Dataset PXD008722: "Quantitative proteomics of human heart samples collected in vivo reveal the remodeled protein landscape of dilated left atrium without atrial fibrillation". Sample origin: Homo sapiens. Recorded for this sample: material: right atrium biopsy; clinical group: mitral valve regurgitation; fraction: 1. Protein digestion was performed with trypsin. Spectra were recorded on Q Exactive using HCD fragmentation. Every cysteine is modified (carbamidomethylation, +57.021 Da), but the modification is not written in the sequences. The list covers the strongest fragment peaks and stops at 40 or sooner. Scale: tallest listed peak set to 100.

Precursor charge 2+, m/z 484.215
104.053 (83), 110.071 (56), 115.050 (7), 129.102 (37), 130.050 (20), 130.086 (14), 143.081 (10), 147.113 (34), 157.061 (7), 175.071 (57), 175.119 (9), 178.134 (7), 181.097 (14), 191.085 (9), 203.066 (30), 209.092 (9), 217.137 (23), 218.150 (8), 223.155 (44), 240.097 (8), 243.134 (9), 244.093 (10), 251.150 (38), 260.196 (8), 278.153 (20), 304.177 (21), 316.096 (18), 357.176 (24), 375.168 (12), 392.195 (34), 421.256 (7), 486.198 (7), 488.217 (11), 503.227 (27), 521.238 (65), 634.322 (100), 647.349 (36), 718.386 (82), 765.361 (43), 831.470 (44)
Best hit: DSMIENMK (0.99)
PTMs: none | Molecular formula: C38H66N10O15S2 | Bonds covered: 6 of 7 | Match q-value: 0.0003 | Protein: General vesicular transport factor p115 (USO1, O60763) | Location: 757-764 | Organism: Homo sapiens | Neutral mass: 966.415 Da | Residues the ladder does not order: D1-S2
Explained peaks:
104.053  imm M
129.102  y(1)-H2O
130.086  y(1)-NH3
147.113  y(1)
175.071  a(2)
203.066  b(2)
243.134  IE internal
244.093  EN internal
278.153  y(2)
316.096  b(3)-H2O
357.176  IEN internal
375.168  y(3)-NH3
392.195  y(3)
488.217  MIEN internal
503.227  y(4)-H2O
521.238  y(4)
634.322  y(5)
765.361  y(6)
Probably mixed in: HLAPEVFR [z=2] - y(1) 175.119, b(2) 251.150, y(3) 421.256, b(6) 647.349, y(6) 718.386, y(7) 831.470